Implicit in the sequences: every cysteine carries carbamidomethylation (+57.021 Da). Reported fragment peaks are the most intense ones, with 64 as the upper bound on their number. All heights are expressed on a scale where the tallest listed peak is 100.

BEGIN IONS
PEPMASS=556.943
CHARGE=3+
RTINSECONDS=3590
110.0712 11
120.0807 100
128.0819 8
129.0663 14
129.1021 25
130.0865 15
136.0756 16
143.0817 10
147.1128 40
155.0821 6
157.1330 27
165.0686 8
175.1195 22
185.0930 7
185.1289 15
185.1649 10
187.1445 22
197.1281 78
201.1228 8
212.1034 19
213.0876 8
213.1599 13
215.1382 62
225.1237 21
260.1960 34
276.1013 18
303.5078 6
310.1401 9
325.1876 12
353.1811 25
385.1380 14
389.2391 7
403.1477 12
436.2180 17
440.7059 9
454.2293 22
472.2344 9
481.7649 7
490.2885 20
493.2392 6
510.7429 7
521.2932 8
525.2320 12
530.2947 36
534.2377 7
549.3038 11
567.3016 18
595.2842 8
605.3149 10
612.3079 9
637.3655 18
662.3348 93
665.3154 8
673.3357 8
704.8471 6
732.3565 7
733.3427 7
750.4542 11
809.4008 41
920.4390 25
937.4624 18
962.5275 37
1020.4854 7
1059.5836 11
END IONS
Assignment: EIQTLM(+15.99)QFGDTEIK (toss-up); else EIQTIM(+15.99)QFGDTEIK (toss-up)
Mass alone cannot separate the I and L versions.
Observed mass: 1667.807 Da
Peak annotations (top candidate): y1 = 147.1128, y2 = 260.1960, y3 = 389.2391, y4 = 490.2885, y5 = 605.3149, y6 = 662.3348, y7 = 809.4008, y8 = 937.4624, b4 = 472.2344, b6 = 732.3565, y1-H2O = 129.1021, y1-NH3 = 130.0865, y8-NH3 = 920.4390, y9-NH3 2+ = 534.2377, y12-H2O 2+ = 704.8471, b2-H2O = 225.1237, b3-H2O = 353.1811, b4-H2O = 454.2293, a2 = 215.1382, internal M(+15.99)Q = 276.1013, internal GDTE = 403.1477, imm F = 120.0807
Probably mixed in: AANNGALPPDLSYIVR (3+, m/z 557.63): b2 = 143.0817, y1 = 175.1195, b7 = 612.3079, y5 = 637.3655, y6 = 750.4542, y8 = 962.5275, y9 = 1059.5836

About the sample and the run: The study covers Homo sapiens and Mus musculus. Conditions of this sample: strain: C57BL/6; material: cerebellum; genotype: wild type; extract: whole tissue lysate (8 M urea); method: Orbitrap Exploris 480. The digesting enzyme was trypsin. Peptides were fragmented with HCD.